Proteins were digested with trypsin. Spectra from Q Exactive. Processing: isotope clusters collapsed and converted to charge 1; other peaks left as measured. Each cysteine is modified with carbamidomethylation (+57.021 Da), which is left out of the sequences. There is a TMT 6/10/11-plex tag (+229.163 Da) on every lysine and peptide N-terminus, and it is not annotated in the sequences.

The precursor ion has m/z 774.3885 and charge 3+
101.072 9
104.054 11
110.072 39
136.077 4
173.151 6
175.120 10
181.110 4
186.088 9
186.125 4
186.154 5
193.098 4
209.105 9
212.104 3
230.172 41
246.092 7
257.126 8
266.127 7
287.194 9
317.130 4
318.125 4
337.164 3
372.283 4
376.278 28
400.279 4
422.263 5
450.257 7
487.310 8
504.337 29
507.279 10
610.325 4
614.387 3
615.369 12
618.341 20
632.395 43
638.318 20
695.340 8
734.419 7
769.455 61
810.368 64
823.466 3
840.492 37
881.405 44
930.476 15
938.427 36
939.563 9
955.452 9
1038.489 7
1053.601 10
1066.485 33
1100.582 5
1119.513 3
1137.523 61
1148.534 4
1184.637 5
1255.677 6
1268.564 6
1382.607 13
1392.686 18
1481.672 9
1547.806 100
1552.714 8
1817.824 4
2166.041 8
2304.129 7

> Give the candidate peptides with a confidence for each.
1) GYGMGDAGQAMNVAHQQK (prob. 0.99)

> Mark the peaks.
101.072: immonium Q, 104.054: immonium M, 110.072: immonium H, 136.077: immonium Y, 181.110: int AH-CO, 186.088: int GQ, 209.105: int AH, 230.172: tag ion, 246.092: int MN, 257.126: int QQ, 266.127: int HQ, 287.194: b1, 317.130: int AMN, 337.164: int AHQ, 376.278: y1, 422.263: a2, 450.257: b2, 487.310: y2-NH3, 504.337: y2, 507.279: b3, 610.325: a4, 614.387: y3-H2O, 615.369: y3-NH3, 632.395: y3, 638.318: b4, 695.340: b5, 769.455: y4, 810.368: b6, 823.466: y5-NH3, 840.492: y5, 881.405: b7, 938.427: b8, 939.563: y6, 1038.489: a9, 1053.601: y7, 1066.485: b9, 1119.513: b10-H2O, 1137.523: b10, 1184.637: y8, 1255.677: y9, 1268.564: b11, 1382.607: b12, 1481.672: b13, 1552.714: b14, 1817.824: b16

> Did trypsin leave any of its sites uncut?
Missed cleavages: none.

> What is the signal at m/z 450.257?
m/z 450.257 is due to b2, that is, the first 2 residues (GY), charge 1+.

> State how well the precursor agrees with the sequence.
Error in ppm: -0.9 (calculated m/z 774.3892).

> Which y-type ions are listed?
y1, y2, y3, y4, y5, y6, y7, y8 and y9.